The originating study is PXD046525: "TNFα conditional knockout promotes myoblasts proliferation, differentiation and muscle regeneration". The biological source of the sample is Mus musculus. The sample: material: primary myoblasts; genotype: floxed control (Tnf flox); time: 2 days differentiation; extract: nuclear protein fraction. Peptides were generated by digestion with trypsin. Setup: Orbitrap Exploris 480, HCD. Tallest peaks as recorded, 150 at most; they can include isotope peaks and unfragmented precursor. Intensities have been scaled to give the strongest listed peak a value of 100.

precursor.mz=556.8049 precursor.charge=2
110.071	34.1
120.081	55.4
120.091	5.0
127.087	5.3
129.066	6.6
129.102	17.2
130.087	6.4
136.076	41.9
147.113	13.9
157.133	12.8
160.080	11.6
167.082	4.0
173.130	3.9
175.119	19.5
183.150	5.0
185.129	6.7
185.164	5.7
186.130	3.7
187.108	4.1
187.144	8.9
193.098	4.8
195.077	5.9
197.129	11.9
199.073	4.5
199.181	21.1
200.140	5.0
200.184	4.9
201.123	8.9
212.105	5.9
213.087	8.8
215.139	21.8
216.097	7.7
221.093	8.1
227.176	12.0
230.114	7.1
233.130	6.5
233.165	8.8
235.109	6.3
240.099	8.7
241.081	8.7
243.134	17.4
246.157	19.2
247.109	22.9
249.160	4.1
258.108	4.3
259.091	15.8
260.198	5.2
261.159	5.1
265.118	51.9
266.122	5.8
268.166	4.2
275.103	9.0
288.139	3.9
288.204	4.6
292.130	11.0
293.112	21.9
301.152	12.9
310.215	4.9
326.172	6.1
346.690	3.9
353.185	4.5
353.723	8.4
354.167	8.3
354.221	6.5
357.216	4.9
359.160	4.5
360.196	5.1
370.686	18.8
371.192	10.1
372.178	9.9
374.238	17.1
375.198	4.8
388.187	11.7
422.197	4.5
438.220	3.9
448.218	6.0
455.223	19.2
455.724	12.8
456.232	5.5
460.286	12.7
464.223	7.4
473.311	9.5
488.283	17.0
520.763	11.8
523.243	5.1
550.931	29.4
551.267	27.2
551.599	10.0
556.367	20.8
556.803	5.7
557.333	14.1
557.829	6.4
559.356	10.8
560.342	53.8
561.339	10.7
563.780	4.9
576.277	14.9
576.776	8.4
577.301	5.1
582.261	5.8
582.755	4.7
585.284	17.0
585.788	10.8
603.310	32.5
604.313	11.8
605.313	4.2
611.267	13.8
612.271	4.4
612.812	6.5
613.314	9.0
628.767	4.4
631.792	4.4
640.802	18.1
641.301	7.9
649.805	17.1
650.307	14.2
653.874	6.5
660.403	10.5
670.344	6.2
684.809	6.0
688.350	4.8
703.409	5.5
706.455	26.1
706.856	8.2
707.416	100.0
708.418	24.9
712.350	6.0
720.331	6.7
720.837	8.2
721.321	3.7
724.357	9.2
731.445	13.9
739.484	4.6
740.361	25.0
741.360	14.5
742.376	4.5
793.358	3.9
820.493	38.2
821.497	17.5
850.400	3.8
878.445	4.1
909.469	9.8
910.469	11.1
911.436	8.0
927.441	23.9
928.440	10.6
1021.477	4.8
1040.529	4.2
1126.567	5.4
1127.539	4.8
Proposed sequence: EYLFSVNIK
Confidence: high, 99%
Other possibilities: none
PTMs: none
Elemental formula: C53H81N11O15
Theoretical neutral mass: 1111.5914 Da
Explained intensity: 30%
Bond coverage: 7 of 8
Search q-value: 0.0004
Taxon: Mus musculus
Neutral mass: 1111.595 Da
Assignments:
- 147.113: y1 +K
- 260.198: y2 +I
- 374.238: y3 +N
- 473.311: y4 +V
- 560.342: y5 +S
- 707.416: y6 +F
- 820.493: y7 +L
- 293.112: b2 +EY
- 129.102: y1-H2O
- 130.087: y1-NH3
- 357.216: y3-NH3
- 275.103: b2-H2O
- 388.187: b3-H2O
- 265.118: a2
- 556.803: parent++
- 301.152: internal SVN
- 448.218: internal FSVN
- 120.081: Imm-F
- 136.076: Imm-Y
- 266.122: a2 iso1
- 708.418: y6 iso1
- 821.497: y7 iso1